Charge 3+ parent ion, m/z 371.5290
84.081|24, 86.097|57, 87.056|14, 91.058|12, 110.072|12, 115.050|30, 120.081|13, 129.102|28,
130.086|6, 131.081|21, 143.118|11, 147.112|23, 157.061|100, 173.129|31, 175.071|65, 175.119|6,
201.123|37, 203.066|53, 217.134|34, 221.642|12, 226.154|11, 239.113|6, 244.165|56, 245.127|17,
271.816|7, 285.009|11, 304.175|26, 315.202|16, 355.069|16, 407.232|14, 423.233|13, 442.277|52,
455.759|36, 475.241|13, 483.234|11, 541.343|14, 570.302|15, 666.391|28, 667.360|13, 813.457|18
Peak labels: {"y(1) +K": 147.112, "y(2) +P": 244.165, "y(3) +A": 315.202, "y(6) +THL": 666.391, "y(7) +F": 813.457, "y(7)++": 407.232, "y(8)++ +P": 455.759, "y(8)+++": 304.175, "b(2) +SD": 203.066, "y(1)-H2O": 129.102, "y(1)-NH3": 130.086, "y(2)-H2O": 226.154, "a(2)": 175.071, "int(PF-CO)": 217.134, "int(TH)": 239.113, "int(PF)": 245.127, "int(THLA)": 423.233, "int(PFTH)": 483.234, "K-NH3 immonium": 84.081, "L/I immonium": 86.097, "H immonium": 110.072, "F immonium": 120.081}
Candidate: SDPFTHLAPK
Certainty: 99%
Alternative assignments: none
Share of listed intensity explained: 58%
Cleavages seen: 6 of 9
Protein match: Endoribonuclease Dicer (DICER1, Q9UPY3)
Residues: 643-652
Organism: Homo sapiens
Precursor neutral mass: 1111.565 Da

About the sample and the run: The sample material stems from Homo sapiens. The sample: run type: fraction series; strain: Hep3B; material: cells; health: hepatocellular carcinoma; method: Q Exactive, data-dependent LC-MS/MS; fraction: fraction 6. Tandem mass spectra were obtained by HCD.